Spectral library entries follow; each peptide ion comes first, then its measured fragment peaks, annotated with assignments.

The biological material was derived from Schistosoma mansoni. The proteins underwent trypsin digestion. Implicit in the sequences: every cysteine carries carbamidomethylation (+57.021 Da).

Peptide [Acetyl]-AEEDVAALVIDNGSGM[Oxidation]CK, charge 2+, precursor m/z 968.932
136.076	26
159.091	11
217.133	16
241.081	13 [int(EE-18)]
243.097	31 [b2]
245.128	34
252.133	19
259.091	11 [int(EE)]
270.144	14
307.143	17 [y2]
344.196	12
356.109	36 [int(EED-18)]
372.139	22 [b3]
374.119	58 [int(EED)]
447.201	12 [y4-64]
469.155	12 [b4-18]
487.166	100 [b4]
511.199	12 [y4]
558.240	11 [a5]
586.234	85 [b5]
591.254	19 [y6-64]
655.252	16 [y6]
657.271	71 [b6]
705.297	14 [y7-64]
706.291	10
728.309	30 [b7]
769.296	17 [y7]
806.371	12
820.323	15 [y8-64]
884.320	17 [y8]
933.408	29 [y9-64]
943.426	17
997.405	23 [y9]
1032.478	25 [y10-64]
1096.471	25 [y10]
1145.564	17 [y11-64]
1209.560	14 [y11]
1273.563	20
1483.704	76
1826.899	12
ID confidence: 99%

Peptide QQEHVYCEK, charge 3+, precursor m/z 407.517
86.061	10
86.097	8
88.991	9
99.768	11
102.055	34 [imm E]
110.072	89 [imm H]
112.629	12
129.066	31
129.102	84 [y1-18]
130.086	27 [y1-17]
136.076	33 [imm Y]
147.113	27 [y1]
181.097	9
221.104	11
237.136	8 [int(HV)]
239.114	15 [b2-18]
240.098	8 [b2-17]
244.848	9
249.099	42
258.145	26 [y2-18]
290.080	8 [int(CE)]
293.021	68
319.449	9
333.198	8
345.188	12
368.157	9 [b3-18]
378.141	10
403.810	19
436.188	22 [y3]
449.216	10
460.006	10
498.070	9
505.217	22 [b4-18]
506.200	14 [b4-17]
599.250	100 [y4]
605.268	19 [b5-17]
641.182	12
668.205	11
698.317	43 [y5]
1205.426	17
ID confidence: 99%